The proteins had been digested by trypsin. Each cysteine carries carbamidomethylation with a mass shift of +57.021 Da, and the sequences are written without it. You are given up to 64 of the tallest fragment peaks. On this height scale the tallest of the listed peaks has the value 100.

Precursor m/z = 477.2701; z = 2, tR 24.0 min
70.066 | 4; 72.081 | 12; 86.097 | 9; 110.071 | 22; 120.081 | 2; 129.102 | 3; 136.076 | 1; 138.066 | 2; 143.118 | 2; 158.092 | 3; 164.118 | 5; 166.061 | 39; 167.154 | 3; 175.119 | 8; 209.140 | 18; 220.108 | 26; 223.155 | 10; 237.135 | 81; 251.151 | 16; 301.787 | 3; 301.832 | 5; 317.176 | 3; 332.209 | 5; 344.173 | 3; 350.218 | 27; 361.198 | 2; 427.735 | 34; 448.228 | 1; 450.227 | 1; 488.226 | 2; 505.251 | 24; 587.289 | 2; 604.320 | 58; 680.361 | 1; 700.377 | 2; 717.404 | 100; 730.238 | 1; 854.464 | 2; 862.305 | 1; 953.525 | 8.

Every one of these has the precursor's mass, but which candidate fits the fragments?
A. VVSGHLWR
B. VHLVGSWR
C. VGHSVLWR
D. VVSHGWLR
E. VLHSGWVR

Selected: B, VHLVGSWR. Count of matched b and y ions: 4 for A, 10 for B, 4 for C, 3 for D and 6 for E.

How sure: 99%
Peak assignments: y1 175.119 | y2 361.198 | y3 448.228 | y4 505.251 | y5 604.320 | y6 717.404 | y7 854.464 | y7²⁺ 427.735 | b2 237.135 | b3 350.218 | y1-NH3 158.092 | y2-NH3 344.173 | y4-NH3 488.226 | y5-NH3 587.289 | y6-NH3 700.377 | b3-H2O 332.209 | a2 209.140 | precursor 953.525 | internal-HL-CO 223.155 | internal-HL 251.151 | immonium V 72.081 | immonium L/I 86.097 | immonium H 110.071